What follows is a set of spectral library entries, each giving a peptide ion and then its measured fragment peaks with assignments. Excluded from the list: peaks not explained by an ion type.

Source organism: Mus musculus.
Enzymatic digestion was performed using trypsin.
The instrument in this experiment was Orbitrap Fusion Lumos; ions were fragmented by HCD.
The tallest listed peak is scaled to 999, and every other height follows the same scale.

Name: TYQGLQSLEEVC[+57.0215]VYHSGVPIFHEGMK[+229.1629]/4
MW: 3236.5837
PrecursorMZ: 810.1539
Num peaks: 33
120.0808 236 F immonium
136.0757 321 Y immonium
173.1285 102 internal SL-CO
186.0872 175 internal QG
201.1233 86 internal SL
230.1702 417 cleaved tag
237.1234 887 a2
254.1499 94 internal GVP
257.1399 86 internal FH-CO
259.0927 100 internal EE
260.1065 82 internal VC[+57.0215]
265.1183 144 b2
285.1347 142 internal FH
292.1295 89 internal YQ
299.1718 141 internal QGL
301.1295 105 internal YH
376.2760 662 y1
381.1883 115 internal HSGV
415.7233 157 y5++
489.2578 86 y6++
507.3166 85 y2
564.3380 932 y3
594.3262 212 y8++
693.3806 755 y4
784.4174 162 y12++
784.9177 181 y12++ isotope
830.4394 512 y5
865.9479 118 y13++
977.5072 303 y6
1090.5923 82 y7
1187.6438 999 y8
1343.7328 131 y10
1430.7644 178 y11
Probability correct: 0.99